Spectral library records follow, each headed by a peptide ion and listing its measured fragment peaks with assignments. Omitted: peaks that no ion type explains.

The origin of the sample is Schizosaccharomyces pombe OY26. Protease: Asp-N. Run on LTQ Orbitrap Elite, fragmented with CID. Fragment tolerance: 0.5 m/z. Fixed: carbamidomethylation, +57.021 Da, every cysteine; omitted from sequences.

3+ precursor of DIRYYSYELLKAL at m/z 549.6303
  (203.0 93) <y2>
  (331.2 238) <y3>
  (399.6 73) <b6(2+)>
  (425.3 136) <y7(2+)>
  (444.4 576) <y4>
  (445.3 120) <y4 13C>
  (472.5 153) <b7-H2O(2+)>
  (481.3 82) <b7(2+)>
  (557.5 437) <y5>
  (558.5 75) <y5 13C>
  (602.4 449) <b9(2+)>
  (649.8 73) <b10-H2O(2+)>
  (658.8 218) <b10(2+)>
  (710.0 123) <y11(2+)>
  (711.2 171) <b5>
  (723.1 320) <b11(2+)>
  (749.4 98) <b12-H2O(2+)>
  (758.6 999) <b12(2+)>
  (798.4 236) <b6>
  (849.5 76) <y7>
  (961.4 169) <b7>
  (1090.5 150) <b8>
  (1091.4 94) <b8 13C>
  (1316.6 102) <b10>
Certainty: 99%

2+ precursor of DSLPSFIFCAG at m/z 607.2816
  (298.2 61) <b3-H2O>
  (307.2 108) <y3>
  (316.3 29) <b3>
  (454.3 718) <y4>
  (455.2 82) <y4 13C>
  (567.3 396) <y5>
  (568.2 43) <y5 13C>
  (629.5 186) <b6-H2O>
  (630.5 27) <b6-H2O 13C>
  (647.4 257) <b6>
  (714.5 54) <y6>
  (742.3 189) <b7-H2O>
  (743.4 31) <b7-H2O 13C>
  (760.3 999) <b7>
  (761.4 128) <b7 13C>
  (801.3 32) <y7>
  (889.5 31) <b8-H2O>
  (898.5 262) <y8>
  (899.4 52) <y8 13C>
  (907.5 129) <b8>
  (908.4 45) <b8 13C>
  (1067.7 31) <b9>
Certainty: 99%